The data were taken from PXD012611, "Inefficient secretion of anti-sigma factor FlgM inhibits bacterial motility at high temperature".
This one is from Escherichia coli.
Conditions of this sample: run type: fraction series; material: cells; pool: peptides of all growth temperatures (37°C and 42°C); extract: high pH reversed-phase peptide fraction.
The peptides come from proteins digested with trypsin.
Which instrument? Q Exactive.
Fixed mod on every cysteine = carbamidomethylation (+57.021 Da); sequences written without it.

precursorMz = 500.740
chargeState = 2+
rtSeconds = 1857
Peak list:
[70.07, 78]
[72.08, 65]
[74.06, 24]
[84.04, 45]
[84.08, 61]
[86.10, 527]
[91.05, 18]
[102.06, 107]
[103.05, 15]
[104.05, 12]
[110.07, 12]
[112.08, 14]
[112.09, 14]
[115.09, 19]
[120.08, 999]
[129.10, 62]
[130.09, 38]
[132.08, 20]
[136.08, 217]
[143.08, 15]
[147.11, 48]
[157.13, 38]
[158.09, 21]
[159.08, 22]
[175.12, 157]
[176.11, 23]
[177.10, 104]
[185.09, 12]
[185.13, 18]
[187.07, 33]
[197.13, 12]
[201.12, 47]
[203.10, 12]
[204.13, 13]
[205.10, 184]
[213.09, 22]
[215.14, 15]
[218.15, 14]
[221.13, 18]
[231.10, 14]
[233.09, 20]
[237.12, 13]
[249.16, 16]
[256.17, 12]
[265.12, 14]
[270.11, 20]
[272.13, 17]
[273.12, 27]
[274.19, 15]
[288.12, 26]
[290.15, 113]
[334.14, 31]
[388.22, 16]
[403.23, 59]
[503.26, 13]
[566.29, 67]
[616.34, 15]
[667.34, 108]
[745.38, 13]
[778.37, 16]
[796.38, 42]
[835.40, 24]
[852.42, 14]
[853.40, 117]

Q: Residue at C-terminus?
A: R (arginine).

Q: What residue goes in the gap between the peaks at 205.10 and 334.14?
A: Observed difference: 129.04. Matching residue: glutamate (E). Residue mass: 129.04.

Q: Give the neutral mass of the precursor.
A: 999.465 Da, found by subtracting 1.00728 from the m/z and multiplying the difference by 2.

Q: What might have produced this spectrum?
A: FGETYIN[Deamidated]R
Match probability: 99%
Also possible: n/a

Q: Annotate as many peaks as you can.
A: [(175.12, "y1 +R"), (290.15, "y2 +N[Deamidated]"), (403.23, "y3 +I"), (566.29, "y4 +Y"), (667.34, "y5 +T"), (796.38, "y6 +E"), (853.40, "y7 +G"), (205.10, "b2 +FG"), (334.14, "b3 +E"), (158.09, "y1-NH3"), (272.13, "y2-H2O"), (273.12, "y2-NH3"), (778.37, "y6-H2O"), (835.40, "y7-H2O"), (177.10, "a2"), (159.08, "int(GE-CO)"), (187.07, "int(GE)"), (203.10, "int(ET-CO)"), (213.09, "int(ET-H2O)"), (231.10, "int(ET)"), (237.12, "int(TY-CO)"), (265.12, "int(TY)"), (270.11, "int(GET-H2O)"), (288.12, "int(GET)"), (74.06, "imm(T)"), (84.04, "imm(E-H2O)"), (86.10, "imm(L/I)"), (102.06, "imm(E)"), (112.09, "imm(R-NH3)"), (120.08, "imm(F)"), (136.08, "imm(Y)")]

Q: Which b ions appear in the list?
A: b2 and b3.